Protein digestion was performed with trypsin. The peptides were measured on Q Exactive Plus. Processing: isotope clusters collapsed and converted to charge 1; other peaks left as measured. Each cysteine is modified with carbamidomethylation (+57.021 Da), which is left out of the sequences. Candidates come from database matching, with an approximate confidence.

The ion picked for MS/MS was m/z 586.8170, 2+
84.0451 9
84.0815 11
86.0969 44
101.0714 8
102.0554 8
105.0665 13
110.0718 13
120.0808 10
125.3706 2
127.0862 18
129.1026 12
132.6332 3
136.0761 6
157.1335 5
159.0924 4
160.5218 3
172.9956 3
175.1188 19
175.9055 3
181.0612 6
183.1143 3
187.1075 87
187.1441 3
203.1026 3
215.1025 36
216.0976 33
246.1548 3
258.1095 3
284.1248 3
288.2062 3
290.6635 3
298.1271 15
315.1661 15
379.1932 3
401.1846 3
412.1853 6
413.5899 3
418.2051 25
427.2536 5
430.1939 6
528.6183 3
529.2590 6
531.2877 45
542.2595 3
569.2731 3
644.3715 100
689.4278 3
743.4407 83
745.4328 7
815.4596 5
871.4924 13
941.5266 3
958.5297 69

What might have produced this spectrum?
  DVSQVLLNER	0.99

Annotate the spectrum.
175.1188 y1, 418.2051 y3, 531.2877 y4, 644.3715 y5, 743.4407 y6, 871.4924 y7, 958.5297 y8, 215.1025 b2, 430.1939 b4, 529.2590 b5, 284.1248 b3-18, 412.1853 b4-18, 187.1075 a2, 216.0976 int(SQ), 315.1661 int(VSQ), 84.0451 immonium E-18, 86.0969 immonium L/I, 101.0714 immonium Q, 102.0554 immonium E

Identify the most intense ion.
Ion: y5. m/z: 644.3715. Corresponds to the last 5 residues (LLNER), charge 1+.

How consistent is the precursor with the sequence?
m/z calculated: 586.8171. Resulting error: -0.2 ppm.

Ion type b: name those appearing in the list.
b2, b4 and b5.

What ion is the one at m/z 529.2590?
m/z 529.2590 is due to b5, that is, the first 5 residues (DVSQV), charge 1+.